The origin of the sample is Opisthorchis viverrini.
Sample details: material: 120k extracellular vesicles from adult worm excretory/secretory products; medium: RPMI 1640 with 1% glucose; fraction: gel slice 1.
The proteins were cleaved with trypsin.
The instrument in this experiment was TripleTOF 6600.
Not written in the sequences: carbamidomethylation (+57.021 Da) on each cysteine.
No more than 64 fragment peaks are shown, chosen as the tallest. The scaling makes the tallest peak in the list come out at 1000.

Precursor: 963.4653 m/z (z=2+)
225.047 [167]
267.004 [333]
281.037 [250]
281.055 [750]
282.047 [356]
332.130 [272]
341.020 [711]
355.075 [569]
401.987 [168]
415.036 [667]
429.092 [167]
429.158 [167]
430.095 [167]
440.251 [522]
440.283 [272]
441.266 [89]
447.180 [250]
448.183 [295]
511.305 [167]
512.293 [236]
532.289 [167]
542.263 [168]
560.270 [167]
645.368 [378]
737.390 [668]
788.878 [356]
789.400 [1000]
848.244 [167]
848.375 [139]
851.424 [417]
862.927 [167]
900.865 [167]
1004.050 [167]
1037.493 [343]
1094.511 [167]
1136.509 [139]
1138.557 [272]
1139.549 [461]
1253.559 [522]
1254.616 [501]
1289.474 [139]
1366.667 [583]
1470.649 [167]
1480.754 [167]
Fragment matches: 440.251 -> y4+, 511.305 -> y5+, 737.390 -> y7+, 851.424 -> y8+, 1037.493 -> y10+, 1138.557 -> y11+, 1253.559 -> y12+, 1366.667 -> y13+, 447.180 -> b4+, 560.270 -> b5+, 332.130 -> b3-H2O+, 542.263 -> b5-H2O+
Suggested sequence: DSFPILDTGENPEAPAPR
Confidence: 90%
Calculated monoisotopic mass: 1924.9167 Da
Error: -0.3 ppm
Backbone bonds with an ion: 9 of 17
Neutral mass: 1924.916 Da
Order not fixed by the main ion series: D1-P4, G9-E10, P12-E13, P15-R18